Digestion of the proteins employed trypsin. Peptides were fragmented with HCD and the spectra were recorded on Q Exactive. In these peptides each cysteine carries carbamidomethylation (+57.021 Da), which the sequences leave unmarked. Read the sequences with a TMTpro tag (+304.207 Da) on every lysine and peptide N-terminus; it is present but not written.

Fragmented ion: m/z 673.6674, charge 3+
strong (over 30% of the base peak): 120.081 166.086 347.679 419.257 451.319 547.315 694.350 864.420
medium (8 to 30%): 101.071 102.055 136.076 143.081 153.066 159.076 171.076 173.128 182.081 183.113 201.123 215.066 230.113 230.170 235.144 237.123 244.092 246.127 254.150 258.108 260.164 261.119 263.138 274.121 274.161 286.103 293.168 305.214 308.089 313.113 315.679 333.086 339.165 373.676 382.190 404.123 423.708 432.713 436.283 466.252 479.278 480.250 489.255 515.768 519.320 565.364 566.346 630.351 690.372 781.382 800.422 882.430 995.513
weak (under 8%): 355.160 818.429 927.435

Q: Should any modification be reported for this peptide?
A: Reportable modification: yes; oxidation on M3.

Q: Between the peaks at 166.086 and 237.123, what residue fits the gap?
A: Difference 71.037, in line with alanine (A) (residue mass 71.037).

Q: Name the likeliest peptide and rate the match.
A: NQM(ox)STIAGDCLLSAAF, 0.99

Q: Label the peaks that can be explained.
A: 166.086 (y1); 237.123 (y2); 419.257 (b1); 547.315 (b2); 694.350 (b3); 781.382 (b4); 882.430 (b5); 995.513 (b6); 630.351 (b3-CH4SO); 818.429 (b5-CH4SO); 864.420 (b5-H2O); 519.320 (a2); 230.113 (int SAA); 244.092 (int AGD); 333.086 (int GDC); 404.123 (int AGDC); 101.071 (Imm-Q); 120.081 (Imm-F); 305.214 (tag ion)